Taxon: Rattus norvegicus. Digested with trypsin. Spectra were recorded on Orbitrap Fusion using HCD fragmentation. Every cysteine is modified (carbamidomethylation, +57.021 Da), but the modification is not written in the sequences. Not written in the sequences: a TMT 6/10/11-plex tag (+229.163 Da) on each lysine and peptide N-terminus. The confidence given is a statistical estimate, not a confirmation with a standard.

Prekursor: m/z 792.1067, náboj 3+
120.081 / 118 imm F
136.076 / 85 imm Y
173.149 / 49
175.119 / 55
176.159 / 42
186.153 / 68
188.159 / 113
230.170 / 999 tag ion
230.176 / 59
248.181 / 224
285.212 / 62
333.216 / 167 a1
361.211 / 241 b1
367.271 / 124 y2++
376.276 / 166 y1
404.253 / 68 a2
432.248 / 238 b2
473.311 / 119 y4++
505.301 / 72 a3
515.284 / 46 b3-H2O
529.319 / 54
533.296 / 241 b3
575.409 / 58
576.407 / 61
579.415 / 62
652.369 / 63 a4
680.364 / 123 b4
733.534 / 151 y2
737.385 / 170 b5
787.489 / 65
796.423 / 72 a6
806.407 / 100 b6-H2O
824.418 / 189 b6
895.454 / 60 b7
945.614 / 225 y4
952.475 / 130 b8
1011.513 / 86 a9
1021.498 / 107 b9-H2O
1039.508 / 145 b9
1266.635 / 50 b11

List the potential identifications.
MATFGSAGSINYPDKK
Match probability: 99%
Close rivals: none

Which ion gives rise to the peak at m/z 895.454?
mz=895.454; ion=b7; description=the first 7 residues (MATFGSA), charge 1+

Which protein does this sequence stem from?
SLIT-ROBO Rho GTPase activating protein 3 (Srgap3, A0A8I6GHT9), residues 919 to 934.

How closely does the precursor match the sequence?
Compared with the calculated m/z (792.1063), the error amounts to +0.5 ppm.